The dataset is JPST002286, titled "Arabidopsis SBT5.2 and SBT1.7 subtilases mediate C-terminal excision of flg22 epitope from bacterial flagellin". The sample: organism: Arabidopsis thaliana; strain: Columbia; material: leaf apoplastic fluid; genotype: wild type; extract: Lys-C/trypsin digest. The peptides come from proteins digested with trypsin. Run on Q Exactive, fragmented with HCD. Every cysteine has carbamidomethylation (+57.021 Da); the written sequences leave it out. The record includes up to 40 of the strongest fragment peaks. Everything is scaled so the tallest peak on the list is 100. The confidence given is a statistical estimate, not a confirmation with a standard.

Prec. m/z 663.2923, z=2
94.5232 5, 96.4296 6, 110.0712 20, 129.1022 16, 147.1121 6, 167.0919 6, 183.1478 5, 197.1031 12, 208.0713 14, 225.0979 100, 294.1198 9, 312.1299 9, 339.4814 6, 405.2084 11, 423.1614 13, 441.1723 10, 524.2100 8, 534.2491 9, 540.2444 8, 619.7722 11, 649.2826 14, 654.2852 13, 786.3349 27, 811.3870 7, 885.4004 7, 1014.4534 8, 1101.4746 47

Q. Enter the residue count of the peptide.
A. 12 residues.

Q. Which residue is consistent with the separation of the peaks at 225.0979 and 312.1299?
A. It works out to 87.0320, which fits serine (S) (residue mass 87.0320).

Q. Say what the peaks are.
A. 147.1121 y1, 405.2084 y4, 534.2491 y5, 649.2826 y6, 786.3349 y7, 885.4004 y8, 1014.4534 y9, 1101.4746 y10, 619.7722 y11++, 225.0979 b2, 312.1299 b3, 441.1723 b4, 540.2444 b5, 129.1022 y1-H2O, 294.1198 b3-H2O, 423.1614 b4-H2O, 524.2100 b10-H2O++, 197.1031 a2, 654.2852 parent-H2O++, 110.0712 immonium H

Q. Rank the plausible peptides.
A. SHSEVHDESGNK, confident, 99%

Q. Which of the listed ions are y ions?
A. y1, y4, y5, y6, y7, y8, y9, y10 and y11.

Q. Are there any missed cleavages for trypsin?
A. Count: 0.